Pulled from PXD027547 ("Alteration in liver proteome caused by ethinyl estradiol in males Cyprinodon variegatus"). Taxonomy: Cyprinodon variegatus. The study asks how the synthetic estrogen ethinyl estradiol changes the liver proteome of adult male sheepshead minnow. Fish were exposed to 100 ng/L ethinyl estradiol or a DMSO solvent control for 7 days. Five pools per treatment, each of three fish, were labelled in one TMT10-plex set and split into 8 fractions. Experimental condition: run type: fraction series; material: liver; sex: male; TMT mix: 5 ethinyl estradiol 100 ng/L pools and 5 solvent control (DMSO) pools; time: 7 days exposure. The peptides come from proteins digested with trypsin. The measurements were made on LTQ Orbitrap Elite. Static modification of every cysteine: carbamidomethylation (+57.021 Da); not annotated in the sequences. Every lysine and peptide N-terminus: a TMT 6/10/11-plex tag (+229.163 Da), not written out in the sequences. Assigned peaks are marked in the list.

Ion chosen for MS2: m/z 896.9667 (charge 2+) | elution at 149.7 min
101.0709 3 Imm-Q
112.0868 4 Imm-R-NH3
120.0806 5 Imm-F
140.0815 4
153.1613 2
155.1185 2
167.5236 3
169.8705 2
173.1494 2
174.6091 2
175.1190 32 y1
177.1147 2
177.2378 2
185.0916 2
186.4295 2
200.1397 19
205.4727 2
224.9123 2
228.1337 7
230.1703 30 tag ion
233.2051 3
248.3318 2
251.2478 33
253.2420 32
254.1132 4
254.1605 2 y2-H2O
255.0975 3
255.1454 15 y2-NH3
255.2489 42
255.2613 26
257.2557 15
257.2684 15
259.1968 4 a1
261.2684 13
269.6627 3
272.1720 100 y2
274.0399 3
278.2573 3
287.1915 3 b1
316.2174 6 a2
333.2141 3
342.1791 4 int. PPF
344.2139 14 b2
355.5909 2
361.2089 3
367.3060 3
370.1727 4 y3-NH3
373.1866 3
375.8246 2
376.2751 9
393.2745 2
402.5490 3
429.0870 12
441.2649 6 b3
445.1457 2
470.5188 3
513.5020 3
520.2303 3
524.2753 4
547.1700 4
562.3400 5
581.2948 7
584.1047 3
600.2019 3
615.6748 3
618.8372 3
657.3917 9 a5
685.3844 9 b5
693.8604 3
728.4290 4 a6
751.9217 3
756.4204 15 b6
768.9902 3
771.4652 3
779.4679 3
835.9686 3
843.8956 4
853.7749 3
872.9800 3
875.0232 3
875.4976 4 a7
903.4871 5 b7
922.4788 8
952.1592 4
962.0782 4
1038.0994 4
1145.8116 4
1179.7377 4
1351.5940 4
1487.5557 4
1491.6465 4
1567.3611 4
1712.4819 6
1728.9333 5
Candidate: GGPPFAFVQFEDPR
Certainty: confident, 99%
Modified residues: only the fixed ones
Formula: C82[13C]4H122N19[15N]O22
Theoretical neutral mass: 1791.9147 Da
Precursor error: +2.3 ppm
Share of listed intensity explained: 40%
Bonds covered: 8 of 13
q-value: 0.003
Order not shown by the fragments: P4-F5, V8-D12